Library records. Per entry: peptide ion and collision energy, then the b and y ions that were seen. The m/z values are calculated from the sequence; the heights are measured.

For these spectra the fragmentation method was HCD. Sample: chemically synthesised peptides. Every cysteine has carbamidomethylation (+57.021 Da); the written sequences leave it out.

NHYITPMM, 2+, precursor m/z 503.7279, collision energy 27
mz 150.0583 abund 83 = y(1)
mz 252.1091 abund 30 = b(2)
mz 281.0988 abund 14 = y(2)
mz 315.1557 abund 7 = b(5)++
mz 363.6821 abund 10 = b(6)++
mz 378.1516 abund 41 = y(3)
mz 415.1725 abund 39 = b(3)
mz 479.1992 abund 7 = y(4)
mz 528.2565 abund 35 = b(4)
mz 629.3042 abund 100 = b(5)
mz 726.3569 abund 8 = b(6)
mz 857.3975 abund 31 = b(7)

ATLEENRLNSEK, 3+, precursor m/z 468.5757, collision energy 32
mz 147.1128 abund 24 = y(1)
mz 173.0921 abund 25 = b(2)
mz 276.1554 abund 5 = y(2)
mz 363.1874 abund 10 = y(3)
mz 430.7329 abund 14 = y(7)++
mz 477.2303 abund 6 = y(4)
mz 495.2542 abund 29 = y(8)++
mz 559.7755 abund 87 = y(9)++
mz 590.3144 abund 4 = y(5)
mz 616.3175 abund 100 = y(10)++
mz 666.8413 abund 21 = y(11)++
mz 746.4155 abund 1 = y(6)
mz 860.4584 abund 5 = y(7)
mz 989.5010 abund 8 = y(8)
mz 1118.5437 abund 7 = y(9)

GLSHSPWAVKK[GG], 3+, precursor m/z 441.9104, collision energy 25
mz 171.1128 abund 39 = b(2)
mz 258.1448 abund 9 = b(3)
mz 261.1557 abund 35 = y(1)
mz 280.1818 abund 13 = y(4)++
mz 290.1479 abund 4 = b(6)++
mz 383.1876 abund 96 = b(7)++
mz 389.2507 abund 39 = y(2)
mz 395.2037 abund 13 = b(4)
mz 418.7061 abund 35 = b(8)++
mz 465.2638 abund 13 = y(7)++
mz 482.2358 abund 43 = b(5)
mz 488.3191 abund 48 = y(3)
mz 533.7933 abund 9 = y(8)++
mz 559.3562 abund 74 = y(4)
mz 577.3093 abund 39 = y(9)++
mz 579.2885 abund 26 = b(6)
mz 633.8513 abund 100 = y(10)++
mz 745.4355 abund 9 = y(5)
mz 765.3679 abund 39 = b(7)
mz 836.4050 abund 35 = b(8)
mz 842.4883 abund 13 = y(6)
mz 929.5203 abund 9 = y(7)
mz 935.4734 abund 30 = b(9)

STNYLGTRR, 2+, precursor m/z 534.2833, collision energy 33
mz 175.1190 abund 100 = y(1)
mz 189.0870 abund 33 = b(2)
mz 245.1482 abund 6 = y(4)++
mz 301.6903 abund 9 = y(5)++
mz 303.1299 abund 38 = b(3)
mz 331.2201 abund 4 = y(2)
mz 383.2219 abund 25 = y(6)++
mz 432.2677 abund 5 = y(3)
mz 440.2434 abund 63 = y(7)++
mz 466.1932 abund 42 = b(4)
mz 489.2892 abund 54 = y(4)
mz 490.7672 abund 38 = y(8)++
mz 579.2773 abund 5 = b(5)
mz 602.3733 abund 32 = y(5)
mz 765.4366 abund 19 = y(6)
mz 879.4796 abund 19 = y(7)
mz 893.4476 abund 41 = b(8)

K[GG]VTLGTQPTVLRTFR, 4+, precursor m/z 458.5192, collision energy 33
mz 175.1190 abund 4 = y(1)
mz 330.5345 abund 5 = y(8)+++
mz 342.2136 abund 4 = b(2)
mz 346.7137 abund 2 = y(5)++
mz 396.2480 abund 3 = y(6)++
mz 423.2350 abund 2 = y(3)
mz 443.2613 abund 8 = b(3)
mz 446.7718 abund 9 = y(7)++
mz 495.2982 abund 100 = y(8)++
mz 556.3453 abund 3 = b(4)
mz 559.3275 abund 7 = y(9)++
mz 579.3362 abund 1 = y(4)
mz 609.8513 abund 2 = y(10)++
mz 613.3668 abund 6 = b(5)
mz 638.3621 abund 13 = y(11)++
mz 694.9041 abund 3 = y(12)++
mz 714.4145 abund 3 = b(6)
mz 745.4279 abund 1 = y(13)++

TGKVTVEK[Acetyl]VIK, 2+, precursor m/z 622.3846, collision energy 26
mz 147.1128 abund 11 = y(1)
mz 260.1969 abund 10 = y(2)
mz 287.1714 abund 32 = b(3)
mz 359.2653 abund 2 = y(3)
mz 386.2398 abund 49 = b(4)
mz 443.2556 abund 2 = b(8)++
mz 487.2875 abund 9 = b(5)
mz 492.7899 abund 6 = b(9)++
mz 529.3708 abund 8 = y(4)
mz 543.3501 abund 34 = y(9)++
mz 571.8608 abund 12 = y(10)++
mz 586.3559 abund 6 = b(6)
mz 658.4134 abund 15 = y(5)
mz 757.4818 abund 19 = y(6)
mz 858.5295 abund 100 = y(7)
mz 885.5040 abund 5 = b(8)
mz 957.5979 abund 68 = y(8)
mz 984.5724 abund 11 = b(9)
mz 1097.6565 abund 8 = b(10)

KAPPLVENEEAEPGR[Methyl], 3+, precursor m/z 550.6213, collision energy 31
mz 172.1080 abund 16 = y(3)++
mz 189.1346 abund 8 = y(1)
mz 200.1394 abund 10 = b(2)
mz 246.1561 abund 4 = y(2)
mz 297.1921 abund 3 = b(3)
mz 303.7023 abund 2 = b(6)++
mz 343.2088 abund 100 = y(3)
mz 394.2449 abund 3 = b(4)
mz 425.2451 abund 2 = b(8)++
mz 472.2514 abund 33 = y(4)
mz 489.7664 abund 8 = b(9)++
mz 507.3289 abund 34 = b(5)
mz 543.2885 abund 84 = y(5)
mz 554.2877 abund 3 = b(10)++
mz 589.8062 abund 2 = b(11)++
mz 606.3973 abund 36 = b(6)
mz 654.3275 abund 8 = b(12)++
mz 672.3311 abund 49 = y(6)
mz 677.3359 abund 2 = y(12)++
mz 725.8622 abund 12 = y(13)++
mz 735.4399 abund 20 = b(7)
mz 801.3737 abund 14 = y(7)
mz 849.4828 abund 15 = b(8)
mz 915.4166 abund 14 = y(8)
mz 978.5255 abund 13 = b(9)
mz 1044.4592 abund 6 = y(9)
mz 1107.5681 abund 5 = b(10)
mz 1178.6052 abund 3 = b(11)

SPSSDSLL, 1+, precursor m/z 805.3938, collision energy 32
mz 185.0921 abund 94 = b(2)
mz 272.1241 abund 44 = b(3)
mz 359.1561 abund 21 = b(4)
mz 474.1831 abund 100 = b(5)
mz 561.2151 abund 62 = b(6)
mz 674.2991 abund 41 = b(7)
mz 718.3618 abund 24 = y(7)

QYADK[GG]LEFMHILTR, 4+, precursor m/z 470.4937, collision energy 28
mz 175.1190 abund 5 = y(1)
mz 251.6710 abund 2 = y(4)++
mz 276.1666 abund 8 = y(2)
mz 292.1292 abund 4 = b(2)
mz 320.2005 abund 29 = y(5)++
mz 363.1663 abund 2 = b(3)
mz 385.7207 abund 19 = y(6)++
mz 387.2146 abund 3 = y(9)+++
mz 389.2507 abund 35 = y(3)
mz 459.2549 abund 57 = y(7)++
mz 467.9272 abund 12 = y(10)+++
mz 478.1932 abund 6 = b(4)
mz 502.3347 abund 34 = y(4)
mz 506.2695 abund 5 = y(11)+++
mz 523.7762 abund 100 = y(8)++
mz 529.9485 abund 15 = y(12)+++
mz 580.3182 abund 61 = y(9)++
mz 584.3030 abund 9 = y(13)+++
mz 639.3937 abund 27 = y(5)
mz 701.3872 abund 6 = y(10)++
mz 758.9007 abund 5 = y(11)++
mz 770.4341 abund 12 = y(6)
mz 794.4193 abund 3 = y(12)++
mz 917.5026 abund 6 = y(7)
mz 1046.5452 abund 2 = y(8)

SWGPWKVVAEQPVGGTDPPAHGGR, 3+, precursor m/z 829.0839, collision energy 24
mz 346.1854 abund 100 = y(7)++
mz 511.2441 abund 12 = y(11)++
mz 609.3047 abund 75 = y(13)++
mz 634.8248 abund 25 = b(11)++
mz 691.3634 abund 100 = y(7)
mz 806.3904 abund 12 = y(8)
mz 940.5040 abund 12 = b(8)
mz 964.4595 abund 12 = y(10)
mz 1021.4810 abund 62 = y(11)
mz 1217.6022 abund 25 = y(13)
mz 1268.6422 abund 50 = b(11)

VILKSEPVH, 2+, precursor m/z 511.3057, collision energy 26
mz 156.0768 abund 100 = y(1)
mz 213.1598 abund 53 = b(2)
mz 326.2438 abund 11 = b(3)
mz 348.6874 abund 11 = y(6)++
mz 352.1979 abund 24 = y(3)
mz 405.2294 abund 49 = y(7)++
mz 461.7715 abund 29 = y(8)++
mz 481.2405 abund 5 = y(4)
mz 568.2725 abund 54 = y(5)
mz 670.4134 abund 12 = b(6)
mz 696.3675 abund 47 = y(6)
mz 809.4516 abund 91 = y(7)
mz 866.5346 abund 44 = b(8)